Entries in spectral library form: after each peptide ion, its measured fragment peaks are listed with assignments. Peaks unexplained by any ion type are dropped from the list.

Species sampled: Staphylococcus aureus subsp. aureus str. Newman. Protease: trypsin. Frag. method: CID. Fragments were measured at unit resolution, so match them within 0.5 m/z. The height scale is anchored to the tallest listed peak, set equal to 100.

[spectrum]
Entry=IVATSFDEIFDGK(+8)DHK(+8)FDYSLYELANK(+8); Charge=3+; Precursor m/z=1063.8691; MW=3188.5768
453.43 [7%][y4]  754.02 [8%][y12^2+]  822.68 [38%][y13^2+]  858.64 [7%][y7]  910.45 [9%][b16^2+]  945.50 [16%][y8]
969.65 [20%][y24^3+]  976.38 [36%][b9 or y16^2+]  993.31 [33%][y25^3+]  1026.39 [34%][y26^3+]  1041.75 [14%][b18^2+]  1107.84 [18%][y18^2+]
1164.35 [18%][y19^2+]  1205.72 [6%][y10-H2O]  1223.48 [15%][y10 or b21^2+]  1228.88 [10%][y20^2+]  1286.44 [30%][y21^2+]  1304.70 [10%][b22^2+]
1353.66 [6%][y11-NH3]  1359.79 [11%][y22^2+]  1370.77 [9%][y11]  1403.48 [49%][y23^2+]  1461.20 [9%][b25^2+]  1489.65 [100%][y25^2+]
1546.87 [9%][b14]  1547.99 [7%][b14 iso1]
Conf.: 99%